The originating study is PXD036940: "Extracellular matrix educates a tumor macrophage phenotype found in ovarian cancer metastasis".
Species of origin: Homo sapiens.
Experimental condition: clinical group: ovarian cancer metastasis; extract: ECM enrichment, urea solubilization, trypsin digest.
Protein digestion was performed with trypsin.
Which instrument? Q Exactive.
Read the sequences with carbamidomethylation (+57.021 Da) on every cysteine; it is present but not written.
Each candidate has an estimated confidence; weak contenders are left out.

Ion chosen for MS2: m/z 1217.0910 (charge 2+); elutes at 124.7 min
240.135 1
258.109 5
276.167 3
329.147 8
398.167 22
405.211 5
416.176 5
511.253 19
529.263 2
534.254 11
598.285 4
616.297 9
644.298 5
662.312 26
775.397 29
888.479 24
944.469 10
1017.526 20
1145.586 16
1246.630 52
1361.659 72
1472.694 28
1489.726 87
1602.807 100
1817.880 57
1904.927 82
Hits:
1) (carb)-DVASLSSQLQDTQELLQEETR (confidence 0.70)
Peak labels: 258.109 -> b_2; 276.167 -> y_2; 329.147 -> b_3; 398.167 -> b_4-H2O; 405.211 -> y_3; 416.176 -> b_4; 511.253 -> b_5-H2O; 529.263 -> b_5; 534.254 -> y_4; 598.285 -> b_6-H2O; 616.297 -> b_6; 644.298 -> y_5-H2O; 662.312 -> y_5; 775.397 -> y_6; 888.479 -> y_7; 944.469 -> b_9; 1017.526 -> y_8; 1145.586 -> y_9; 1246.630 -> y_10; 1361.659 -> y_11; 1472.694 -> y_12-NH3; 1489.726 -> y_12; 1602.807 -> y_13; 1817.880 -> y_15; 1904.927 -> y_16